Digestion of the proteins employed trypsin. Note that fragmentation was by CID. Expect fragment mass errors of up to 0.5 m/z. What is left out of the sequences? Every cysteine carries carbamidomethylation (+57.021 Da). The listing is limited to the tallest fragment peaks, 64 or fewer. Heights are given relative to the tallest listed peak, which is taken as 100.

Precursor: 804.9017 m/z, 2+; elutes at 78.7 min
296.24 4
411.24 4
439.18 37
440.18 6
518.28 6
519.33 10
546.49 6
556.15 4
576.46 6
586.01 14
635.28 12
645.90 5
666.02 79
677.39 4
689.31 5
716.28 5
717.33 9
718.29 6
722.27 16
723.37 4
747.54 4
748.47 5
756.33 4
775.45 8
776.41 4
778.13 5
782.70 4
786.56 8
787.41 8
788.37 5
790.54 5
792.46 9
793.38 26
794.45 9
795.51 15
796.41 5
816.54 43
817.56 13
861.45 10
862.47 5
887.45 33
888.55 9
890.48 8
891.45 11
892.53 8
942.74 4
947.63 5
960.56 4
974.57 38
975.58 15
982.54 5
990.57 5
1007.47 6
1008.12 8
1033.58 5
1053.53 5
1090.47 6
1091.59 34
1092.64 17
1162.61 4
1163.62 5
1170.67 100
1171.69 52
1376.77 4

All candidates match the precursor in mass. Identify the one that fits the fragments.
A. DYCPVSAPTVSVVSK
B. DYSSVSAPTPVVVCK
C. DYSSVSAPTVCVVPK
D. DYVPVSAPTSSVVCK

A, which is DYCPVSAPTVSVVSK. Totals of matched b and y ions: 14 for A, 2 for B, 3 for C and 4 for D.

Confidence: confident, 99%
Annotated peaks:
  1170.67 y12
  666.02 y13++
  1171.69 y12 13C
  816.54 y8
  974.57 y10
  439.18 b3
  887.45 y9
  793.38 b7
  722.27 b6
  975.58 y10 13C
  586.01 y12++
  817.56 y8 13C
  635.28 b5
  519.33 y5
  794.45 b7 13C
  888.55 y9 13C
  775.45 b7-H2O
  890.48 b8
  440.18 b3 13C
  1090.47 b10
  518.28 b4-H2O
  747.54 y14++
  411.24 a3
  776.41 b7-H2O 13C
  723.37 b6 13C